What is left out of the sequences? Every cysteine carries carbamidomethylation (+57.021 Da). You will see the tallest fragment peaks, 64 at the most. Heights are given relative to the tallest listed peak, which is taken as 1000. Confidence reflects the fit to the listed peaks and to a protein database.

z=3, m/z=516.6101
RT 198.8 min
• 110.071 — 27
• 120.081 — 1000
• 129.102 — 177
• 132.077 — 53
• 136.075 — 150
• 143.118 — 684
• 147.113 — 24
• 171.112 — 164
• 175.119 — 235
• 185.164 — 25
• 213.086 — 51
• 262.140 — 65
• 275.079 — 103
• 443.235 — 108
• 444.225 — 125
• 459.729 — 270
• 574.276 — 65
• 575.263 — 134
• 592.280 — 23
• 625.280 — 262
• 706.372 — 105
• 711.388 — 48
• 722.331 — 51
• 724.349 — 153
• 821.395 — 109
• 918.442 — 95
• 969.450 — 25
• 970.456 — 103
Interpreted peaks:
147.11  y1
262.14  y2
625.28  y5
724.35  y6
171.11  b2
444.23  b4
711.39  b7
129.10  y1-H2O
143.12  a2
120.08  Imm-F
Top hit: AVLCPGLLVSFEDK
Confidence: confident, 99%
PTMs: only the fixed ones; Elemental formula: C70H114N16O21S; Calculated mass: 1546.8065 Da; Error: +1.3 ppm; Bonds covered: 7 of 13; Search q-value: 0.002

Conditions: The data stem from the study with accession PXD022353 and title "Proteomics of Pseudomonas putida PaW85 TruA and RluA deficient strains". Sample source (organism): Pseudomonas putida KT2440. Sample conditions: strain: PaW85 (KT2440 isogenic); material: whole cells; genotype: wild type; medium: M9 glucose + casamino acids; time: mid-log phase. The sample was digested using trypsin. The measurements were made on LTQ Orbitrap XL.